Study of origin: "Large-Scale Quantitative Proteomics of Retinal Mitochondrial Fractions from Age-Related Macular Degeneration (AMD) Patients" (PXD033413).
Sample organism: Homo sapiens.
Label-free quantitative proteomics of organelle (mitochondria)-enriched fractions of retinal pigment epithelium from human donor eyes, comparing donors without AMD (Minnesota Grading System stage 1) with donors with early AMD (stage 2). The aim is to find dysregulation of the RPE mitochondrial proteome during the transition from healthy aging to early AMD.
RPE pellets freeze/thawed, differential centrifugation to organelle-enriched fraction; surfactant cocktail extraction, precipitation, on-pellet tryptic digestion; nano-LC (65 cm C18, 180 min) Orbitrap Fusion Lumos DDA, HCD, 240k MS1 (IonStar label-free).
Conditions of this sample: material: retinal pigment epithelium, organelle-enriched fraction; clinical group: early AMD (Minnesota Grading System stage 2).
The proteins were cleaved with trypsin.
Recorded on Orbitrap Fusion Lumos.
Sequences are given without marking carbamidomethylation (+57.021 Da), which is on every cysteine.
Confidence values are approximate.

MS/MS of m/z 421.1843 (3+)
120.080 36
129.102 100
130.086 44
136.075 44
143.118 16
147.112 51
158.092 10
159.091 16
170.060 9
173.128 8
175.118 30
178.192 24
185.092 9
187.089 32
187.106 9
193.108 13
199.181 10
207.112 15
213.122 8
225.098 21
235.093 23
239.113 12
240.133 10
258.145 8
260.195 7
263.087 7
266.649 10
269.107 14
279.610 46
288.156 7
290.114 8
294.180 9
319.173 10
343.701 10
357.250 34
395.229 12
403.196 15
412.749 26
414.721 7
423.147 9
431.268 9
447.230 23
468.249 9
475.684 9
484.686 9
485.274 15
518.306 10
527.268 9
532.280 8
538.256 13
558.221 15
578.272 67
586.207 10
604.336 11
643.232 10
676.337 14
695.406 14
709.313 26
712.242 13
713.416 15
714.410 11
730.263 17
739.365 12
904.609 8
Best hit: HMN[Ammonia-loss]GYGSHTFK, probability 70%
Observed mass: 1260.531 Da
Annotated peaks:
imm. F 120.080
y1-18 129.102
y1-17 130.086
imm. Y 136.075
y1 147.112
y4^2+ 266.649
b2 269.107
y2 294.180
y3 395.229
b4 423.147
b9-18^2+ 475.684
b9^2+ 484.686
y4 532.280
b10^2+ 558.221
b5 586.207
b6 643.232
y6 676.337
b7-18 712.242
b7 730.263